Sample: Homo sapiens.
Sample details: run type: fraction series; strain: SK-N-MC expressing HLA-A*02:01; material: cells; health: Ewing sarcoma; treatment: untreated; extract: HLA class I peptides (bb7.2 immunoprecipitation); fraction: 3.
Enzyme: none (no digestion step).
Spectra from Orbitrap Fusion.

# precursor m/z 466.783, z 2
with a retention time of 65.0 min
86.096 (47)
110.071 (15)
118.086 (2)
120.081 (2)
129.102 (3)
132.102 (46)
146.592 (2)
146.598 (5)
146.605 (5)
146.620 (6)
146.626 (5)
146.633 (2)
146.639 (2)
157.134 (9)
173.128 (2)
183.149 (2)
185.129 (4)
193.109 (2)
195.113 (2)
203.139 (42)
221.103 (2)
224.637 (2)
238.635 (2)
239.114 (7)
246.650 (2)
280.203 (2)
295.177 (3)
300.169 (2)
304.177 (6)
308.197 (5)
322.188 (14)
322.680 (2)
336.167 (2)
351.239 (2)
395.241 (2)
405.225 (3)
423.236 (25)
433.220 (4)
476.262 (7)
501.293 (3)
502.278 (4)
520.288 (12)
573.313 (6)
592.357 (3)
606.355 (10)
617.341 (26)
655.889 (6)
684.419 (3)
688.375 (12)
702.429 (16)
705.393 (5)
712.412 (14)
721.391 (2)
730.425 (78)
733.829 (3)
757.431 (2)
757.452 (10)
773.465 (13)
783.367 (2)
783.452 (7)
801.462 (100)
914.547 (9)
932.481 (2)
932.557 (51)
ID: ALHTPPIAL (prob. 0.99)
Monoisotopic mass: 931.5491 Da
Taxon: Homo sapiens
What each peak is:
132.10: y(1)+
203.14: y(2)+
185.13: b(2)+
322.19: b(3)+
423.24: b(4)+
520.29: b(5)+
617.34: b(6)+
730.43: b(7)+
801.46: b(8)+
304.18: b(3)-H2O+
405.23: b(4)-H2O+
502.28: b(5)-H2O+
300.17: b(6)-H2O++
712.41: b(7)-H2O+
783.45: b(8)-H2O+
157.13: a(2)+
395.24: a(4)+
702.43: a(7)+
773.47: a(8)+
932.56: p+
195.11: PP internal
221.10: HT-H2O internal
239.11: HT internal
308.20: PPI internal
336.17: HTP internal
433.22: HTPP internal
86.10: immonium L/I
110.07: immonium H